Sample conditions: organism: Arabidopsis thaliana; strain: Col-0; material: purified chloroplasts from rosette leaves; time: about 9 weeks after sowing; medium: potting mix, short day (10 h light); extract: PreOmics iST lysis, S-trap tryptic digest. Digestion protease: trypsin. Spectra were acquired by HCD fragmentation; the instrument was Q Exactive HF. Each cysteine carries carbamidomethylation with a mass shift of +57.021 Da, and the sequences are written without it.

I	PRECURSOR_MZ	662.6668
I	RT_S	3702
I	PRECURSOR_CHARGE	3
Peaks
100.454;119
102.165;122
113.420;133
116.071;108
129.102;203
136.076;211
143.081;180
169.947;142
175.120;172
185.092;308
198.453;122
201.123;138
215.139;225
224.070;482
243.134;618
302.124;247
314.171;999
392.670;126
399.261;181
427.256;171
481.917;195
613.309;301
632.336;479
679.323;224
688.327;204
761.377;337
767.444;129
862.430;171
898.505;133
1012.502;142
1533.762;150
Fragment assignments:
- y1 +R, 175.120
- y5, 632.336
- y6 +E, 761.377
- y7 +T, 862.430
- y13^2, 688.327
- b2 +IE, 243.134
- b3 +A, 314.171
- b4 +L, 427.256
- y13-H2O^2, 679.323
- a2, 215.139
- a4, 399.261
- int PS, 185.092
Likeliest peptide: IEALPSPSSGANTESEIQR (0.90)
PTMs: none | Formula: C82H136N24O33 | Intensity explained: 55% | Order not fixed by the main ion series: I1-E2, P5-S6, P7-N12, S15-Q18